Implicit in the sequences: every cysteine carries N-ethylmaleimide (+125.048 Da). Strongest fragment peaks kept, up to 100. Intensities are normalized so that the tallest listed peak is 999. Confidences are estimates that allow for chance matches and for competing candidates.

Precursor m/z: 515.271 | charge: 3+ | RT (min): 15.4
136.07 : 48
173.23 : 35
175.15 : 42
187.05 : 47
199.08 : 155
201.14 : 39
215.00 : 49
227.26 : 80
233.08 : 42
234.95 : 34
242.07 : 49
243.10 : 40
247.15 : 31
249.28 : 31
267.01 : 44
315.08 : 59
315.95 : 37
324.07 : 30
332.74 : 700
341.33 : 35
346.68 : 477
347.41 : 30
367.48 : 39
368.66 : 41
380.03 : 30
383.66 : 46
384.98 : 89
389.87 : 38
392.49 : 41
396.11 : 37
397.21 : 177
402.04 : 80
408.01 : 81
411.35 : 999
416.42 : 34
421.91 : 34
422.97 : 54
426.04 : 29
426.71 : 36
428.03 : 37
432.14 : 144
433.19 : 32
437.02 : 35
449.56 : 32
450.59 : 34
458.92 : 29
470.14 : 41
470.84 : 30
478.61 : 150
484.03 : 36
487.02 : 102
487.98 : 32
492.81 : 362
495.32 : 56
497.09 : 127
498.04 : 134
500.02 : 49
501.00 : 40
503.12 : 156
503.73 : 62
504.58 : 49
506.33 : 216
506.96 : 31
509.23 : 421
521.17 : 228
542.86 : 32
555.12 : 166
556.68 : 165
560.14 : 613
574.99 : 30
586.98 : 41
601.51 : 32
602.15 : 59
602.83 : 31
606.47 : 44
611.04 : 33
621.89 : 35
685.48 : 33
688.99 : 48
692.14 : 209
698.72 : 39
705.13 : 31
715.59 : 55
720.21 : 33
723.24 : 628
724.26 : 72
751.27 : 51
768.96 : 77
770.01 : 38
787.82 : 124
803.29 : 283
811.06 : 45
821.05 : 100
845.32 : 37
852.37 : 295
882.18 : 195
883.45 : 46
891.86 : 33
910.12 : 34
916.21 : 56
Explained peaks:
- 332.74: y3
- 432.14: y4
- 503.12: y5
- 560.14: y6
- 723.24: y7
- 852.37: y8
- 384.98: b3
- 498.04: b4
- 555.12: b5
- 692.14: b6
- 346.68: b6++
- 821.05: b7
- 411.35: b7++
- 492.81: b8++
- 521.17: b9++
- 556.68: b10++
- 803.29: b7-H2O
- 402.04: b7-H2O++
- 242.07: a2
- 509.23: precursor-H2O+++
- 433.19: y4 isotope
- 724.26: y7 isotope
Peptide call: IRDLGHEYGAVTGR 99%
Molecular formula: C66H106N22O21 | Monoisotopic mass: 1542.7903 Da | Cleavages seen: 9 of 13 | Precursor neutral mass: 1542.791 Da | Residues the ladder does not order: I1-D3, T12-R14

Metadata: Proteolysis: trypsin. Fragmentation by HCD; spectra measured on Orbitrap Fusion Lumos. Fragment m/z values are accurate only to about 0.5.